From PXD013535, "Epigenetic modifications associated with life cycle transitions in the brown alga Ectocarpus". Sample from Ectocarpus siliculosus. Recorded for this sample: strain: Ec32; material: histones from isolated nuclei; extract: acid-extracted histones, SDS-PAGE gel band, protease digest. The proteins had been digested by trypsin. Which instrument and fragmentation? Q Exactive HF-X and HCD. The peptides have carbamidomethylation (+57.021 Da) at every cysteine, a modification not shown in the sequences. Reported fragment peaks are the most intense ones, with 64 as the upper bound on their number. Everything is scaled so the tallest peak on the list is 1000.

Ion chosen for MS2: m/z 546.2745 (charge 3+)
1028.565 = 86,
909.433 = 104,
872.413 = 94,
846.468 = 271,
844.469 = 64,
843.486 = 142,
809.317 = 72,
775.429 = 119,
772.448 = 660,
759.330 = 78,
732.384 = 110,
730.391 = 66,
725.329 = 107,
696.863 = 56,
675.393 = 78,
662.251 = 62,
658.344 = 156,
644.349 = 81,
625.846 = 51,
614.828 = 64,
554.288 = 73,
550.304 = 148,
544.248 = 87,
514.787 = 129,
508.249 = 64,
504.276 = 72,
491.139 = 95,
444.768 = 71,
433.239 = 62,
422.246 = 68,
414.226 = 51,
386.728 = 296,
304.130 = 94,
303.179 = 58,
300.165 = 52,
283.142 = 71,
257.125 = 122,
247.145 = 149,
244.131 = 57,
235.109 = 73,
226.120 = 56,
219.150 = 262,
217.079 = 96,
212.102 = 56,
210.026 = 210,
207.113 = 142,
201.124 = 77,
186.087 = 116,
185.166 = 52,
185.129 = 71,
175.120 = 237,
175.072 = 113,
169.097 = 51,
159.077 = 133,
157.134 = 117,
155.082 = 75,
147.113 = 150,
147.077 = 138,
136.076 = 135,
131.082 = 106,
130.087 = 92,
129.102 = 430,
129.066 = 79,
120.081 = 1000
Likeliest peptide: SSFSEAGGAAPGARPFK
Reliability: high, 99%
Modified residues: none
Chemical formula: C72H109N21O23
Mass error: +0.7 ppm
Share of listed intensity explained: 54%
Bond coverage: 9 of 16
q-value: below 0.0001
Source protein: 1,3-beta-glucan synthase (Esi_0193_0029, D7FPK0)
Location: 947-963
Organism: Ectocarpus siliculosus
Order taken from the database: G7-A9, G12-F16
Explained peaks:
1028.565 = 86 y11,
909.433 = 104 ?,
872.413 = 94 ?,
846.468 = 271 ?,
844.469 = 64 ?,
843.486 = 142 y8,
809.317 = 72 ?,
775.429 = 119 ?,
772.448 = 660 y7,
759.330 = 78 ?,
732.384 = 110 ?,
730.391 = 66 ?,
725.329 = 107 ?,
696.863 = 56 ?,
675.393 = 78 y6,
662.251 = 62 ?,
658.344 = 156 y14^2,
644.349 = 81 ?,
625.846 = 51 ?,
614.828 = 64 y13^2,
554.288 = 73 ?,
550.304 = 148 y12^2,
544.248 = 87 ?,
514.787 = 129 y11^2,
508.249 = 64 ?,
504.276 = 72 ?,
491.139 = 95 ?,
444.768 = 71 ?,
433.239 = 62 ?,
422.246 = 68 y8^2,
414.226 = 51 ?,
386.728 = 296 y7^2,
304.130 = 94 b3-H2O,
303.179 = 58 ?,
300.165 = 52 ?,
283.142 = 71 ?,
257.125 = 122 internal AGGA,
247.145 = 149 ?,
244.131 = 57 ?,
235.109 = 73 internal SF,
226.120 = 56 internal APG,
219.150 = 262 ?,
217.079 = 96 ?,
212.102 = 56 ?,
210.026 = 210 ?,
207.113 = 142 internal SF-CO,
201.124 = 77 ?,
186.087 = 116 internal AGG,
185.166 = 52 ?,
185.129 = 71 ?,
175.120 = 237 ?,
175.072 = 113 b2,
169.097 = 51 internal AP,
159.077 = 133 ?,
157.134 = 117 ?,
155.082 = 75 internal PG,
147.113 = 150 y1,
147.077 = 138 a2,
136.076 = 135 ?,
131.082 = 106 ?,
130.087 = 92 y1-NH3,
129.102 = 430 y1-H2O,
129.066 = 79 internal AG,
120.081 = 1000 immonium F
Probably co-isolated: VFAGTIATGQK/2 at m/z 546.81, with b2 (247.145), y4 (433.239), y5 (504.276), y8 (775.429), y9 (846.468)